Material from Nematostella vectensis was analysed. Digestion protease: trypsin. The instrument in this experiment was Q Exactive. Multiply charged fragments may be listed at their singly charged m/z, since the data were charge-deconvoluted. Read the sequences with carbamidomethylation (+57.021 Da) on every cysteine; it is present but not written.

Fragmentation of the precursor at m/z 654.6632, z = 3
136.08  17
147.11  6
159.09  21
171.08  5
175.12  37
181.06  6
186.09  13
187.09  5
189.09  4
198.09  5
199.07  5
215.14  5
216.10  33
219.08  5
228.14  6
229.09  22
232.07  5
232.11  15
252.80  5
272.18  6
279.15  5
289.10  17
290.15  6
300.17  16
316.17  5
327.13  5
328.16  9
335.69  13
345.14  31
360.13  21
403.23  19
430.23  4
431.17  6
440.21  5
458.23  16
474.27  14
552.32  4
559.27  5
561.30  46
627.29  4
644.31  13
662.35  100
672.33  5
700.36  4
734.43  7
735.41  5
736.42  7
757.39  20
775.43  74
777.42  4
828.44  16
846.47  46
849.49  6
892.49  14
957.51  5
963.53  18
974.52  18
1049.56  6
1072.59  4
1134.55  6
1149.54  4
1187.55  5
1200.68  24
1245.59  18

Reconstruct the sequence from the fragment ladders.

With m/z 654.6632 and charge 3+, the precursor has a neutral mass of 1960.968 Da.

Series: y; read from: C-terminus; start: water plus a proton (19.018):
y1 175.12: +156.10 = R
y2 290.15: +115.03 = D
y3 403.23: +113.08 = L/I
y4 474.27: +71.04 = A
y5 561.30: +87.03 = S
y6 662.35: +101.05 = T
y7 775.43: +113.08 = L/I
y8 846.47: +71.04 = A
y9 974.52: +128.05 = Q
y10 1134.55: +160.03 = C(+57.02)
From the final y ion to the whole peptide (MH+): 827.43 = a gap, left open

b-ion series, N-terminus onward, starting at 1.007 (a proton):
b2 216.10: +215.09 = perhaps N + T, or Q + S (order unknown)
b3 345.14: +129.04 = E
b4 458.23: +113.09 = L/I
b5 644.31: +186.08 = W
b6 757.39: +113.08 = L/I
b? 1187.55: +430.16 = a gap, left open

From b 757.39, y 1134.55 and the neutral mass: 71.04 = A

Together the steps give {215.09}ELWLACQALTSALDR, with each open stretch written as its mass. L is written for L/I.

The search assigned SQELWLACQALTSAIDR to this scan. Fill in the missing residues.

215.09 = SQ (calculated 215.091)
The whole peptide comes to 1960.968 Da, against 1960.968 measured.

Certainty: confident
Labelled peaks:
y6	662.35
y7	775.43
y8	846.47
y5	561.30
y1	175.12
b2	216.10
b3	345.14
Imm-W	159.09
int(ACQ)	360.13
b6	757.39
y3	403.23
y9	974.52
int(CQ)	289.10
int(LW)	300.17
b4	458.23
y4	474.27
b5	644.31
int(LW-CO)	272.18
int(ACQA)	431.17
y2	290.15
y10	1134.55
b3-H2O	327.13
y10-NH3++	559.27
b2-NH3	199.07
int(LT)	215.14
int(TS-H2O)	171.08
y9-NH3	957.51
b10	1187.55
b2-H2O	198.09
b4-H2O	440.21
int(AC)	232.07
a4	430.23
int(TS)	189.09